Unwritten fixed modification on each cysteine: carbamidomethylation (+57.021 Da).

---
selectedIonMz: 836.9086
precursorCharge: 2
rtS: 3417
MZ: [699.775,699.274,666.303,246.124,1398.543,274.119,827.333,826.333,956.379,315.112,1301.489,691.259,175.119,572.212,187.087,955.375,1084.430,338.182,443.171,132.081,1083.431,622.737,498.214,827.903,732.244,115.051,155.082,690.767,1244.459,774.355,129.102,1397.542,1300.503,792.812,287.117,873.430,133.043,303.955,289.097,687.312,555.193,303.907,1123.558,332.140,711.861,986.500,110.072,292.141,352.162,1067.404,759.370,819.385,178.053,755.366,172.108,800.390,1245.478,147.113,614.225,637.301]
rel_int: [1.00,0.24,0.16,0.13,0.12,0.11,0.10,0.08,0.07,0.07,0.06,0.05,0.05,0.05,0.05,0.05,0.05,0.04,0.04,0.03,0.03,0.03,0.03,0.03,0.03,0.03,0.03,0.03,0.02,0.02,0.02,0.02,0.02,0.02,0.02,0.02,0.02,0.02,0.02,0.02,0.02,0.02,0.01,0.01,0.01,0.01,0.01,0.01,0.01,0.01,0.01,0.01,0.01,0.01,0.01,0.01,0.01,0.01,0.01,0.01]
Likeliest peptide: YSGELHLVHW[Dioxidation]NSAK
P(correct): 35%
Measured neutral mass: 1671.803 Da
Matched peaks: 110.072: Imm-H, 129.102: y1-H2O, 147.113: y1, 637.301: y5, 687.312: b6, 711.861: y12(2+), 755.366: y13(2+), 774.355: y6, 800.390: b7, 827.903: parent-H2O(2+), 873.430: y7, 986.500: y8, 1123.558: y9

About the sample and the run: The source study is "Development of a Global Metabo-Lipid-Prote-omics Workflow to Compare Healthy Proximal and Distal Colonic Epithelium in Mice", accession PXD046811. organism=Mus musculus. Conditions of this sample: genotype: wild type; health: healthy. Cleaved with trypsin. Run on Q Exactive HF-X, fragmented with HCD.